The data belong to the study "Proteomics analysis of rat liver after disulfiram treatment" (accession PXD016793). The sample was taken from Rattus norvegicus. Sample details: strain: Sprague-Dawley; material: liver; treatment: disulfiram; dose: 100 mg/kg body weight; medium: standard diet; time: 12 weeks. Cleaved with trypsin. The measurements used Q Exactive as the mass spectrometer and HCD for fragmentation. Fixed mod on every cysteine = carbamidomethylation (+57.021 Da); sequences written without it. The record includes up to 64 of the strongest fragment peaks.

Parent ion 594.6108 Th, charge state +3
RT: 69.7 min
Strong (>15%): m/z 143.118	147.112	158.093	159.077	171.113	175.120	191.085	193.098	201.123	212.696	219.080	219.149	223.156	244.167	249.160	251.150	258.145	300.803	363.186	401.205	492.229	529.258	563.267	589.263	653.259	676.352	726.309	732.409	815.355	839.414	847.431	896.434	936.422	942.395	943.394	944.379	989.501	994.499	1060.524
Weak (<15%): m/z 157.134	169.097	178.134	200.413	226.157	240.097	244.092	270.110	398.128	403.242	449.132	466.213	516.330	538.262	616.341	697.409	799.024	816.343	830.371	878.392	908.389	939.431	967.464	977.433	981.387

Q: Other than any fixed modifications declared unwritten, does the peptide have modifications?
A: The answer is no.

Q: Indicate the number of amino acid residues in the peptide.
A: Peptide length = 17 residues.

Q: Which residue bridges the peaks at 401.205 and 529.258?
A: With a residue mass of 128.059, glutamine (Q) matches the gap of 128.053.

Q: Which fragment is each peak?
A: 147.112 (y1) | 363.186 (y3) | 492.229 (y4) | 563.267 (y5) | 676.352 (y6) | 839.414 (y7) | 896.434 (y8) | 967.464 (y9) | 159.077 (b2) | 401.205 (b4) | 529.258 (b5) | 815.355 (b8) | 943.394 (b10) | 258.145 (y2-H2O) | 244.167 (a3) | 244.092 (internal-DAG)

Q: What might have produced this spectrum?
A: TGLEQGNDAGYLAESEK (prob. 0.99)
Probable second peptide in the scan: RVFITDDFHDM[Oxidation]M[Oxidation]PK [z=3] - 403.242 (b3) | 516.330 (b4) | 653.259 (y5) | 847.431 (b7) | 994.499 (b8)